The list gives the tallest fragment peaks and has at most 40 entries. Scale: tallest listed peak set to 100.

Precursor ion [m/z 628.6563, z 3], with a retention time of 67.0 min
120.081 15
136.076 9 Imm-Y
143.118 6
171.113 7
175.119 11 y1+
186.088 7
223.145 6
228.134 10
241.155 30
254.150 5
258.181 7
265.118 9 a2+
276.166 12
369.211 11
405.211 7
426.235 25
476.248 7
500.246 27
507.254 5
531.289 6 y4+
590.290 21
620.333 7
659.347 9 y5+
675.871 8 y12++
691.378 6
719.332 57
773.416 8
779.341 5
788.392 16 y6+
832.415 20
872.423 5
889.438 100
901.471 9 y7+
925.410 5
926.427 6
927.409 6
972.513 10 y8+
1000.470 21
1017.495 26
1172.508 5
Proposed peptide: YEPGSPPALALEQQIN(deam)R
Estimated probability: 50%
Other contenders: YEPGSPPALALEQQ(deam)INR (35%)

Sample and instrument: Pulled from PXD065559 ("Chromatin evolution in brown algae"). Recorded for this sample: organism: Undaria pinnatifida; medium: Provasoli enriched seawater; extract: acid-extracted histones, in-gel trypsin digest; method: Orbitrap Astral, data-dependent acquisition. Protease used: trypsin. Fragmentation was done with HCD.